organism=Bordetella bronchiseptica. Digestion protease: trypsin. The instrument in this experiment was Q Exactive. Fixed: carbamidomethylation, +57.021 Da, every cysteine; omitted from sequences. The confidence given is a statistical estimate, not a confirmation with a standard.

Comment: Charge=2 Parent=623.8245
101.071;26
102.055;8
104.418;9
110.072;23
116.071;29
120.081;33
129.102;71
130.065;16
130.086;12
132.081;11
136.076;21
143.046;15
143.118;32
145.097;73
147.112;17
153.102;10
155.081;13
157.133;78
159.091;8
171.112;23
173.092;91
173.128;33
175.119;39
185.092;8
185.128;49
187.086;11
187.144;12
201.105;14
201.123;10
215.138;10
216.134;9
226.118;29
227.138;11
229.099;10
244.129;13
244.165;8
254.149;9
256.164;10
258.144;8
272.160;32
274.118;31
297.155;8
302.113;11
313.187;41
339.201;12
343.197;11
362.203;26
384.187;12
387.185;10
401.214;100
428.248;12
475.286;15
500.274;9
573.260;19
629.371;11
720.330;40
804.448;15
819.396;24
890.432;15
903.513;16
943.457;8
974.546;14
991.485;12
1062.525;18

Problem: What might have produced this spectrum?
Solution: AIATAVFGDPER
Match confidence: 99%

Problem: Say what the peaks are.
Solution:
175.119: y1
401.214: y3
573.260: y5
720.330: y6
819.396: y7
890.432: y8
991.485: y9
1062.525: y10
185.128: b2
256.164: b3
428.248: b5
384.187: y3-NH3
339.201: b4-H2O
157.133: a2
226.118: int. ATA-H2O
244.129: int. ATA
102.055: imm E
120.081: imm F
Likely co-fragmented peptide: TAVAVDTIISQK (2+), giving y1 147.112, b2 173.092, b3 272.160, b4 343.197, y3 362.203, y4 475.286, y7 804.448, y8 903.513, y9 974.546